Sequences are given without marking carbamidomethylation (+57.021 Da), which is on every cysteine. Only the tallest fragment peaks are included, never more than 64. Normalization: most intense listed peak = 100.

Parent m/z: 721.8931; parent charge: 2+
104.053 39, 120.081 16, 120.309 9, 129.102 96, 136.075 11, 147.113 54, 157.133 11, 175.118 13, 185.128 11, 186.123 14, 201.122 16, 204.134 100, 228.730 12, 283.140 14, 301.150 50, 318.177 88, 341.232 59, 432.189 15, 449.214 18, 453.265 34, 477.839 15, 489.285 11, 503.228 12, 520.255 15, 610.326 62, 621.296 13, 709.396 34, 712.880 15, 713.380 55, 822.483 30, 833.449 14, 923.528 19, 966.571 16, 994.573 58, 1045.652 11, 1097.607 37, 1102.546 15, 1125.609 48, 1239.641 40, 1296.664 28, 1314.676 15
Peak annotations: imm(M) = 104.05, y1-H2O+ = 129.10, y1+ = 147.11, a2+ = 157.13, b2+ = 185.13, y2-H2O+ = 186.12, y2+ = 204.13, y3-NH3+ = 301.15, y3+ = 318.18, b3+ = 341.23, y4-NH3+ = 432.19, y4+ = 449.21, b9-H2O++ = 453.27, y5-NH3+ = 503.23, y5+ = 520.26, b6+ = 610.33, y6+ = 621.30, b7+ = 709.40, p-H2O++ = 712.88, p-NH3++ = 713.38, b8+ = 822.48, y8+ = 833.45, b9+ = 923.53, a10+ = 966.57, b10+ = 994.57, a11+ = 1097.61, y11+ = 1102.55, b11+ = 1125.61, b12+ = 1239.64, b13+ = 1296.66
Candidate: AIRPGDVLTAMNGK
Assignment confidence: near certain, 99%
Modified residues: none
Chemical formula: C61H107N19O19S
Matched intensity: 88%
From protein: Probable cytosol aminopeptidase (pepA, A0A0H3C759)

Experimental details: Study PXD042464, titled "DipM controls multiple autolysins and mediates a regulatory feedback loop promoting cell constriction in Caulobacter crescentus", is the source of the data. Sample source (organism): Caulobacter vibrioides. Sample conditions: strain: NA1000 derivative; material: cells; extract: anti-FLAG co-immunoprecipitation after formaldehyde crosslinking. The protease used was trypsin. Setup: Q Exactive Plus, HCD.